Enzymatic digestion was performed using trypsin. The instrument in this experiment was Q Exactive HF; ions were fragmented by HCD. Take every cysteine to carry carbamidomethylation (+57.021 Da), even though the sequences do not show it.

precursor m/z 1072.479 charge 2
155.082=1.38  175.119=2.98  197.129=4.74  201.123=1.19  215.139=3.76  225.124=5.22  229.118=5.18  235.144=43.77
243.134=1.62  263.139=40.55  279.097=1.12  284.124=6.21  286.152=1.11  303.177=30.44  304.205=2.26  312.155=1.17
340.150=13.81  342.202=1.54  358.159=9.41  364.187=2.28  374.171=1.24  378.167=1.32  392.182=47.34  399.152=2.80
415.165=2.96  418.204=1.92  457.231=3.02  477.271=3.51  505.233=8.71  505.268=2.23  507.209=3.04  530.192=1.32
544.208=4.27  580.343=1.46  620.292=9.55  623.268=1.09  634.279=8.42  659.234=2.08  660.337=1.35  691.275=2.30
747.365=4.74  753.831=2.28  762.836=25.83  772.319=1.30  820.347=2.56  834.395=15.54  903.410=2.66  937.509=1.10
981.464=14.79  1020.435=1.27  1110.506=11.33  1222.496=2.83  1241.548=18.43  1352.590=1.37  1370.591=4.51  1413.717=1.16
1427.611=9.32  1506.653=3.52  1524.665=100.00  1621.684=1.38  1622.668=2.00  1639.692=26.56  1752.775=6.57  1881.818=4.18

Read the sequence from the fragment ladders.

Precursor m/z 1072.479, charge 2+, neutral mass 2142.943 Da.

Start at 19.018 (water plus a proton) and follow the y series from the C-terminus:
y1 175.119: +156.101 = R
y2 303.177: +128.058 = Q
y3 418.204: +115.027 = D
y4 505.233: +87.029 = S
y5 634.279: +129.046 = E
y6 747.365: +113.086 = L/I
y7 834.395: +87.030 = S
y8 981.464: +147.069 = F
y9 1110.506: +129.042 = E
y10 1241.548: +131.042 = M
y11 1370.591: +129.043 = E
y12 1427.611: +57.020 = G
y13 1524.665: +97.054 = P
y15 1752.775: +228.110 = a gap that could be D + L/I, or E + V, or M + P
y16 1881.818: +129.043 = E
The whole peptide (MH+) lies 262.13 above the last y ion, matching a gap that could be V + Y

b ladder from the N-terminus, baseline proton = 1.007:
b2 263.139: +262.132 = a gap that could be V + Y
b3 392.182: +129.043 = E
b4 505.268: +113.086 = L/I
b5 620.292: +115.024 = D
b 903.410: +283.118 = a gap that could be P + W

These steps get as far as {262.132}ELDPGEMEFSLESDQR, leaving the gaps open. Any L could be I.

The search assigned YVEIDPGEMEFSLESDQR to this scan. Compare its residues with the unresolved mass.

262.132 = YV (calculated 262.132)
The peptide's calculated mass is 2142.942 Da.

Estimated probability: 0.99
Peak labels: int PG = 155.082, y1+ = 175.119, int SL = 201.123, int EI-CO = 215.139, int EI-H2O = 225.124, int VE = 229.118, a2+ = 235.144, int EI = 243.134, b2+ = 263.139, int PGE = 284.124, y2-NH3+ = 286.152, y2+ = 303.177, int EID-H2O = 340.150, int VEI = 342.202, int EID = 358.159, a3+ = 364.187, b3-H2O+ = 374.171, b3+ = 392.182, int DPGE = 399.152, int PGEM = 415.165, y3+ = 418.204, int VEID = 457.231, a4+ = 477.271, y4+ = 505.233, b4+ = 505.268, int PGEME = 544.208, b5+ = 620.292, y5+ = 634.279, int PGEMEF = 691.275, y6+ = 747.365, y13-H2O++ = 753.831, y13++ = 762.836, y14++ = 820.347, y7+ = 834.395, b8+ = 903.410, y8+ = 981.464, y9+ = 1110.506, y10+ = 1241.548, y11-H2O+ = 1352.590, y11+ = 1370.591, y12+ = 1427.611, y13-H2O+ = 1506.653, y13+ = 1524.665, y14-NH3+ = 1622.668, y15+ = 1752.775, y16+ = 1881.818